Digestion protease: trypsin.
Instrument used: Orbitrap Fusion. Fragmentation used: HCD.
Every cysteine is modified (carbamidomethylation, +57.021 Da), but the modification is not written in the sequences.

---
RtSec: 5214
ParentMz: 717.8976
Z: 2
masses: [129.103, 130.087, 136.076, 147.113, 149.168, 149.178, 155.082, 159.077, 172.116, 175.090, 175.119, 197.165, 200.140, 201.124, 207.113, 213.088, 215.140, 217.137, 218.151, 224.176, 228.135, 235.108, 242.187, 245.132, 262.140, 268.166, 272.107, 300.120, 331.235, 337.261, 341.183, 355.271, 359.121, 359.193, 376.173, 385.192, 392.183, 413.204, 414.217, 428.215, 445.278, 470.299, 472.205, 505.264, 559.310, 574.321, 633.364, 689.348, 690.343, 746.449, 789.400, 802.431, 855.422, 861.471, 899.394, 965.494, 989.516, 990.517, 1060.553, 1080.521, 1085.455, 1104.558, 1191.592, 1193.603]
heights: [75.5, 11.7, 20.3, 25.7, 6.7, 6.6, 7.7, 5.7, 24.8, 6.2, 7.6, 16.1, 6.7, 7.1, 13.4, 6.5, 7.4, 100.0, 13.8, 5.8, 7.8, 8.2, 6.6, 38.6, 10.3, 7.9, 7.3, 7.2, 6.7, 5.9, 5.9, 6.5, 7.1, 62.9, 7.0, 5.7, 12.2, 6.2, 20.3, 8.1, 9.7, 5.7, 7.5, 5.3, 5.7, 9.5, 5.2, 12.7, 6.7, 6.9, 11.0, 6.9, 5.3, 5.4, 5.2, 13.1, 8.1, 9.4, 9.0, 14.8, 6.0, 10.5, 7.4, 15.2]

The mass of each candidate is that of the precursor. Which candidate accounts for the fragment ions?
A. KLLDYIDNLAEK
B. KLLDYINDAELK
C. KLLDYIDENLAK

Candidate C: KLLDYIDENLAK. Matched b and y ions per candidate: 13 for A, 11 for B and 18 for C.

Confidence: 0.99
Annotation: y1-18 (129.103); y1 (147.113); Y immonium (136.076); y10 (1193.603); y9 (1080.521); y2 (218.151); y8 (965.494); y6 (689.348); internal-LDY (392.183); y1-17 (130.087); b9 (1104.558); y4 (445.278); y5 (574.321); b8 (990.517); internal-ENLA (428.215); internal-IDEN (472.205); internal-DEN (359.121); y2-17 (201.124); y7 (802.431); b6 (746.449); y2-18 (200.140); y3 (331.235); b2 (242.187); b3 (355.271); b3-18 (337.261); b2-18 (224.176); b4 (470.299); b7 (861.471); internal-LLDY (505.264); b5 (633.364)